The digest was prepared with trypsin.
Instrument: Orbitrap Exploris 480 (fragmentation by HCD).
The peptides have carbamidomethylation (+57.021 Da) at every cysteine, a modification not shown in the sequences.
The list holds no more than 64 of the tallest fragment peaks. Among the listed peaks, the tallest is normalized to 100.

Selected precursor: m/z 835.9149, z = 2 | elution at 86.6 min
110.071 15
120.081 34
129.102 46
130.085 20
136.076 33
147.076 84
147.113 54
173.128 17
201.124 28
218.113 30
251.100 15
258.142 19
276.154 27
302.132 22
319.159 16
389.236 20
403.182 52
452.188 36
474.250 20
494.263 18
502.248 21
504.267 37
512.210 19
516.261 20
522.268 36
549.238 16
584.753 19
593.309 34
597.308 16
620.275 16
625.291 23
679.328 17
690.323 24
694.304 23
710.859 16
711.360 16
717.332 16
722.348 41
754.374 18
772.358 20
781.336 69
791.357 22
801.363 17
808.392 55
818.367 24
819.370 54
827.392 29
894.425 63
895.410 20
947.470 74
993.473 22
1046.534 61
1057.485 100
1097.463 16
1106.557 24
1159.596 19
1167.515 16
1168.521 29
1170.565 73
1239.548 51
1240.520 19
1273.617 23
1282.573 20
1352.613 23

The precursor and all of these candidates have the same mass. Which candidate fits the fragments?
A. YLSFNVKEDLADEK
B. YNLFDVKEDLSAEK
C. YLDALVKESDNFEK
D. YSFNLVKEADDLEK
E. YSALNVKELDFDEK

It's D: YSFNLVKEADDLEK. b and y ions matched to peaks: 8 for A, 3 for B, 3 for C, 14 for D and 6 for E.

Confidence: confident
Peak annotations: y(1) 147.113, y(2) 276.154, y(3) 389.236, y(4) 504.267, y(6) 690.323, y(7) 819.370, y(8) 947.470, y(9) 1046.534, y(10) 1159.596, y(12)++ 710.859, y(13)++ 754.374, b(2) 251.100, b(4) 512.210, b(5) 625.291, b(11) 1282.573, y(1)-H2O 129.102, y(1)-NH3 130.085, y(2)-H2O 258.142, y(7)-H2O 801.363, p-NH3++ 827.392, imm. F 120.081, imm. Y 136.076, y(12)++ isotope 711.360
Likely also present: VTSDVLYLSAM(+15.99)EEAK/2 at m/z 836.41, with b(2) 201.124, b(4) 403.182, b(5) 502.248, y(6) 694.304, y(7) 781.336, y(9) 1057.485, y(10) 1170.565